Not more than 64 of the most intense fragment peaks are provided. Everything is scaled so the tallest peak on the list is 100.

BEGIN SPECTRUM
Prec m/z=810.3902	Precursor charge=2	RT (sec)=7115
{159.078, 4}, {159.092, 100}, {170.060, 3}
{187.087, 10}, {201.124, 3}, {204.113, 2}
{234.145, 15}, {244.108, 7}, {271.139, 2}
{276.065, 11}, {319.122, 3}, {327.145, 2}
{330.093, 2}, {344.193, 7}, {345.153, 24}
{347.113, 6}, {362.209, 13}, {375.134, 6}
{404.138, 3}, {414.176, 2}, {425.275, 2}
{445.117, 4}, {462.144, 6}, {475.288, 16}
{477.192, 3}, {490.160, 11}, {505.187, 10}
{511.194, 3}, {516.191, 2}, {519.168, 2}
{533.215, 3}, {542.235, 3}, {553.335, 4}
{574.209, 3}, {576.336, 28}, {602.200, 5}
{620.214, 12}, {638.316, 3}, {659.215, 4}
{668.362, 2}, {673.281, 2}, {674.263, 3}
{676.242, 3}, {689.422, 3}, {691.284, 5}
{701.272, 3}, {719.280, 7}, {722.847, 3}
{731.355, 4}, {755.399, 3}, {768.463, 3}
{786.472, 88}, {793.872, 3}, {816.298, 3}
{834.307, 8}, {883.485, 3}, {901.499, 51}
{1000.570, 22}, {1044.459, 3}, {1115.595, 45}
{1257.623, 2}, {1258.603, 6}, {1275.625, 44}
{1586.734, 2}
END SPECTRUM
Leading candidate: TGWC[Carbamidomethyl]DVDPITLQSK
Certainty: 75%
Alternatives: TGWC[Carbamidomethyl]DVDPLTLQSK, probability 25%
Mass alone cannot separate the I and L versions.
Ion assignments, taking the likeliest candidate: y2 (234.145), y4 (475.288), y5 (576.336), y6 (689.422), y7 (786.472), y8 (901.499), y9 (1000.570), y10 (1115.595), y11 (1275.625), y11++ (638.316), y12++ (731.355), b2 (159.078), b3 (345.153), b4 (505.187), b5 (620.214), b6 (719.280), b7 (834.307), y3-H2O (344.193), y7-H2O (768.463), y8-H2O (883.485), y11-H2O (1257.623), y11-NH3 (1258.603), y12-NH3++ (722.847), b3-H2O (327.145), b5-H2O (602.200), b6-H2O (701.272), b7-H2O (816.298), a4 (477.192), a6 (691.284), int. GW (244.108), int. C[Carbamidomethyl]D (276.065), int. C[Carbamidomethyl]DV (375.134), int. GWC[Carbamidomethyl] (404.138), int. PITL (425.275), int. WC[Carbamidomethyl]D (462.144), int. C[Carbamidomethyl]DVD (490.160), int. GWC[Carbamidomethyl]D (519.168), int. PITLQ (553.335), imm W (159.092)

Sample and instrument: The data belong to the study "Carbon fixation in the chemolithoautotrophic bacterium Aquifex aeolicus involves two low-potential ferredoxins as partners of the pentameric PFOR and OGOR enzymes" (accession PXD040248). organism=Aquifex aeolicus. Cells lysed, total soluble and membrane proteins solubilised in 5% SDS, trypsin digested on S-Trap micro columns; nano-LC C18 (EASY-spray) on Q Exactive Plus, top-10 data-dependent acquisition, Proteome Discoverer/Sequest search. Experimental condition: strain: VF5; material: cells; medium: SME mineral medium with H2/CO2 and thiosulfate; time: late exponential phase; extract: soluble fraction. The digesting enzyme was trypsin. Fragmentation by HCD.